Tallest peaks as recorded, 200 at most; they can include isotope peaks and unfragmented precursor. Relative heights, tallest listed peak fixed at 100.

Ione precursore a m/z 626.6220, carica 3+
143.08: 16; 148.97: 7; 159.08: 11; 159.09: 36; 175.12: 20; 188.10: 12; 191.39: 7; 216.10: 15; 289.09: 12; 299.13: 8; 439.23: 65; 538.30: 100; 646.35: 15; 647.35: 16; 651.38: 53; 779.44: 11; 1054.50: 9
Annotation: 175.12 y1 +R, 439.23 y3 +YT, 538.30 y4 +V, 651.38 y5 +L, 779.44 y6 +Q, 1054.50 y8 +DC(cam), 216.10 b2 +NT, 299.13 b3-18, 188.10 a2, 289.09 internal-C(cam)Q
First choice: NTTFSC(cam)IDC(cam)QLVYTR
Reliability: confident
Close rivals: none
Molecular formula: C79H124N22O27S2
Precursor error: -0.3 ppm
Residues the ladder does not order: N1-T2, T3-I7, D8-C9, Y13-T14

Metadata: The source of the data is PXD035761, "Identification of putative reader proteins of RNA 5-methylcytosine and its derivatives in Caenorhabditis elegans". Sample origin: Caenorhabditis elegans. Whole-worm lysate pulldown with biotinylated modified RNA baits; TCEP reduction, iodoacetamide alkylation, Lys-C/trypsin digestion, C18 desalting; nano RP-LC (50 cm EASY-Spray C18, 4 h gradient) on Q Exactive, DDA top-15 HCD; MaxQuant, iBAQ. Recorded for this sample: material: whole worm lysate, RNA bait pulldown; time: gravid adult; medium: NGM plates with E. coli HB101. Protease: trypsin. Spectra from Q Exactive. Multiply charged fragments may be listed at their singly charged m/z, since the data were charge-deconvoluted.